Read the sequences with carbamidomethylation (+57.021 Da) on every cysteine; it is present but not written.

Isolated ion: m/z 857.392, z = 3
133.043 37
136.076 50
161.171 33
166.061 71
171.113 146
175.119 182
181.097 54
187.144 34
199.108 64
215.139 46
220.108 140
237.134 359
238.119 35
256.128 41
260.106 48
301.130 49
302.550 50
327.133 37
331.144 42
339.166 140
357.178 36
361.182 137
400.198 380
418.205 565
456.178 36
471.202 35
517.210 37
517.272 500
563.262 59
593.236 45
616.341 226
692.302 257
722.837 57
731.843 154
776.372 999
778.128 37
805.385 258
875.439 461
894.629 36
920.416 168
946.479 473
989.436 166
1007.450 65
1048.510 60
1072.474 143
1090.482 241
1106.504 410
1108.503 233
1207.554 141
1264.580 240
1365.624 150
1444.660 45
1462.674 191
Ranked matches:
1) VHYYEIDSTPTGTCAVCVVGGER - secure
Elemental formula: C109H168N30O38S2 | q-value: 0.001 | Protein match: Adenosine kinase (KK1_013312, A0A151TIV7) | Location: 105-127 | Taxon: Cajanus cajan
Matched peaks:
  133.043 imm(C(cam))
  136.076 imm(Y)
  171.113 internal AV
  175.119 y1
  181.097 y3²⁺
  199.108 internal TP
  237.134 b2
  238.119 internal PTG-H2O
  256.128 internal PTG
  260.106 internal VC
  301.130 internal HY
  327.133 internal YY
  331.144 internal CAV
  357.178 internal TPTG
  361.182 y3
  400.198 b3
  418.205 y4
  456.178 internal YYE
  517.210 internal PTGTC
  517.272 y5
  563.262 b4
  593.236 internal HYYE
  616.341 y6
  692.302 b5
  722.837 y14-H2O²⁺
  731.843 y14²⁺
  776.372 y7
  805.385 b6
  875.439 y8
  920.416 b7
  946.479 y9
  989.436 b8-H2O
  1007.450 b8
  1090.482 b9-H2O
  1106.504 y10
  1108.503 b9
  1207.554 y11
  1264.580 y12
  1365.624 y13
  1444.660 y14-H2O
  1462.674 y14

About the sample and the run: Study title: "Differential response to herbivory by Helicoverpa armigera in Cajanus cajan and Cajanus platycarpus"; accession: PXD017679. The sample under study is from Cajanus cajan. Experimental condition: material: leaf. Proteins were subjected to digestion with trypsin. The instrument used was Q Exactive HF.